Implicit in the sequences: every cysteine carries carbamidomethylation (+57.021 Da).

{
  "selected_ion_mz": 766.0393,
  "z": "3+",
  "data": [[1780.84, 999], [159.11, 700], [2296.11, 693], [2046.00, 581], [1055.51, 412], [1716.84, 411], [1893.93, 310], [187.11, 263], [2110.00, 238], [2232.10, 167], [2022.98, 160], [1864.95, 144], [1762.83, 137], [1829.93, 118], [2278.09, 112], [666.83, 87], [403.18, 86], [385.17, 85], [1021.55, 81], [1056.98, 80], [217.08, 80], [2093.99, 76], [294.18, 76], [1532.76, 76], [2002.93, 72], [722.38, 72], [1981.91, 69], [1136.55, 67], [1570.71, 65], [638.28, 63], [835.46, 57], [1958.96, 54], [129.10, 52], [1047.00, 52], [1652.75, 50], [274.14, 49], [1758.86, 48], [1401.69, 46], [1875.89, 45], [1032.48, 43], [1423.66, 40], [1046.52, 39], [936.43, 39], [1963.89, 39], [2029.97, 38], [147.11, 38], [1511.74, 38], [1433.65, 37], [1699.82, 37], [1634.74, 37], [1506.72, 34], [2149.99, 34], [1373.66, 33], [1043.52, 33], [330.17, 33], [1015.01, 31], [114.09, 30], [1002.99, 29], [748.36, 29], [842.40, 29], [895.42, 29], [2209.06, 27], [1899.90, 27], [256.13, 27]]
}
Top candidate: unknown
Neutral mass: 2295.096 Da

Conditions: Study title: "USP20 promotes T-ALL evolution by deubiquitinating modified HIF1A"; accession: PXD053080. Derived from Homo sapiens. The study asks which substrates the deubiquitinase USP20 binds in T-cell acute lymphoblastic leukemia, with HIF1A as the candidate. NP-40 lysis of USP20-Flag-overexpressing cells; anti-Flag or IgG immunoprecipitation with Protein A/G beads; tryptic digestion; nanoLC (EASY-nLC 1200, 25 cm C18, 90 min gradient) on an Orbitrap Exploris 480 with DDA HCD; MaxQuant search. Conditions of this sample: material: cell lysate immunoprecipitate; genotype: USP20-Flag overexpression; treatment: anti-Flag (USP20-Flag) pull-down. Digestion was done with trypsin. Instrument = Orbitrap Exploris 480. The software merged each recognised isotope cluster into one peak at charge 1.